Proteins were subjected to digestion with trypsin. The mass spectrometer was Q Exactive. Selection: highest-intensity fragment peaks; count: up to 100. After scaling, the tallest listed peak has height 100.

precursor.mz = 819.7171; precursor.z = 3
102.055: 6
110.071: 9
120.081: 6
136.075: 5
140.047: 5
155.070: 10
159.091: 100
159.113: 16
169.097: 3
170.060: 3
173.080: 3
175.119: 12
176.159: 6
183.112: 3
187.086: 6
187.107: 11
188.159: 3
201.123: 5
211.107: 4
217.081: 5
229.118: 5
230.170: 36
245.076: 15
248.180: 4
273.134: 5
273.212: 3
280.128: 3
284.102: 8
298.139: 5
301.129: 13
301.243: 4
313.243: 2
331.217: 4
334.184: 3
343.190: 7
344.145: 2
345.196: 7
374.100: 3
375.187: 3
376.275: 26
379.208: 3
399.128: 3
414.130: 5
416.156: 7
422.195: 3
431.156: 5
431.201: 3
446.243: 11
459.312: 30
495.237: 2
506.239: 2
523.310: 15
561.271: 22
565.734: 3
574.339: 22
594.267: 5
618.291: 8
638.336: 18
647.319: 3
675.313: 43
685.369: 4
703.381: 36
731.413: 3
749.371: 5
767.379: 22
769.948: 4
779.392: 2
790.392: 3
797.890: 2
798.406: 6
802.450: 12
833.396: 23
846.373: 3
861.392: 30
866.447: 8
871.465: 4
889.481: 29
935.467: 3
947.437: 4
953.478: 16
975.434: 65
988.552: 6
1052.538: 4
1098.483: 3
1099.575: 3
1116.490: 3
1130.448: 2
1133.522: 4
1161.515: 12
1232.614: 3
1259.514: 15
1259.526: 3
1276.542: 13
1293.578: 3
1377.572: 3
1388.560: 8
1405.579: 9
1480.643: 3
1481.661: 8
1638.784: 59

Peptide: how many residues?
The peptide has 17 residues.

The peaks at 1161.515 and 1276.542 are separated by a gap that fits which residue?
The interval measures 115.027 and matches aspartate (D), residue mass 115.027.

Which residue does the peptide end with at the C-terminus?
Lysine, i.e. K.

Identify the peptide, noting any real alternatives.
(tmt)-TDDGGWNWDEVSVEDM(ox)K(tmt)
Confidence: near certain, 99%
Other possibilities: none found

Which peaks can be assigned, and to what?
102.055 (immonium E), 159.091 (immonium W), 159.113 (internal VS-CO), 169.097 (internal VS-H2O), 187.107 (internal VS), 201.123 (internal EV-CO), 211.107 (internal EV-H2O), 217.081 (internal DE-CO), 229.118 (internal EV), 230.170 (cleaved tag), 245.076 (internal DE), 273.134 (internal WN-CO), 301.129 (internal WN), 331.217 (b1), 344.145 (internal DEV), 375.187 (y4-H2O^2), 376.275 (y1), 416.156 (internal NWD), 431.156 (internal WDE), 446.243 (b2), 459.312 (y2-CH4SO), 523.310 (y2), 561.271 (b3), 574.339 (y3-CH4SO), 618.291 (b4), 638.336 (y3), 647.319 (a5), 675.313 (b5), 703.381 (y4-CH4SO), 749.371 (y4-H2O), 767.379 (y4), 802.450 (y5-CH4SO), 833.396 (a6), 861.392 (b6), 866.447 (y5), 889.481 (y6-CH4SO), 935.467 (y6-H2O), 947.437 (a7), 953.478 (y6), 975.434 (b7), 988.552 (y7-CH4SO), 1052.538 (y7), 1133.522 (a8), 1161.515 (b8), 1232.614 (y9-CH4SO), 1259.514 (b9-NH3), 1276.542 (b9), 1388.560 (b10-NH3), 1405.579 (b10)

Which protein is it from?
ZU5 domain-containing protein (NEMVEDRAFT_v1g92223, A7RSW5), residues 114 to 130.

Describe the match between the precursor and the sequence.
Error in ppm: +3.5 (calculated m/z 819.7142).

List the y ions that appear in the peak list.
y1, y2, y3, y4, y5, y6 and y7.